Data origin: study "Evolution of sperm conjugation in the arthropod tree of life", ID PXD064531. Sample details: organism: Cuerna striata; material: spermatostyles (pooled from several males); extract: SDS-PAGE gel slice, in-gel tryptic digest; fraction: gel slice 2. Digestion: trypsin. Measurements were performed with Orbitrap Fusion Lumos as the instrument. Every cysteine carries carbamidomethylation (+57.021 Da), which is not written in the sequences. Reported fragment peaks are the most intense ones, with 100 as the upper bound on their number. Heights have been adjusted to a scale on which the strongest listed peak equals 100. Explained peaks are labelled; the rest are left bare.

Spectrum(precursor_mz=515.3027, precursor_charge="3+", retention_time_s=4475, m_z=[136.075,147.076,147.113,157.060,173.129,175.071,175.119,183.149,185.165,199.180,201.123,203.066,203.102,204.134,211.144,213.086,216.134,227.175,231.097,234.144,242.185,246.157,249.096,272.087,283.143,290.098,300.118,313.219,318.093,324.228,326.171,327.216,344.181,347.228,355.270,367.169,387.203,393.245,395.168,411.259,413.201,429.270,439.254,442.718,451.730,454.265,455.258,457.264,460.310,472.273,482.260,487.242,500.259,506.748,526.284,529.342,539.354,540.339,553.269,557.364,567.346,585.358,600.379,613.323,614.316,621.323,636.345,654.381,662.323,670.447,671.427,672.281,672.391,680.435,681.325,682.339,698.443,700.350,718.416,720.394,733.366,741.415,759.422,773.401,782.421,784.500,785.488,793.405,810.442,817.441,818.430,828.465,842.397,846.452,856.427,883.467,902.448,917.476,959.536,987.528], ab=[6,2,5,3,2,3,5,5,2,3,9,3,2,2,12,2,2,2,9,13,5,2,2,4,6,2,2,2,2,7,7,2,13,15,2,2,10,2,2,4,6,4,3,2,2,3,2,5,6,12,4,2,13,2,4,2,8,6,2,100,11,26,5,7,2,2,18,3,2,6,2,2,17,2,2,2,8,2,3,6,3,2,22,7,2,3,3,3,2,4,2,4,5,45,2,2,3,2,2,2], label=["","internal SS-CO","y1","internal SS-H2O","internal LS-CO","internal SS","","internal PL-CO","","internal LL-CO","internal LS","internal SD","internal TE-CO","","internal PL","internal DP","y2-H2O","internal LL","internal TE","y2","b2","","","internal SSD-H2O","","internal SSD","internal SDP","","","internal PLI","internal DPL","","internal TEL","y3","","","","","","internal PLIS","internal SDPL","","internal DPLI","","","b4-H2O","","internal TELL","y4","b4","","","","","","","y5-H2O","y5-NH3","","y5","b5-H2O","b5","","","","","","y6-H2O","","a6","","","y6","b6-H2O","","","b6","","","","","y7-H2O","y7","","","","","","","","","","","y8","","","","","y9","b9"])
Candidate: LKTELLSSDPLISK - near certain, 99%
Elemental formula: C69H122N16O23
Calculated monoisotopic mass: 1542.8869 Da
Precursor error: -0.4 ppm
Explained intensity: 70%
Backbone bonds with an ion: 11 of 13
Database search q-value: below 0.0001
Protein: Condensin complex subunit 1 C-terminal domain-containing protein (g.12729, A0A1B6ESR5)
Residues: 121-134
Order not fixed by the main ion series: L1-K2, T3-E4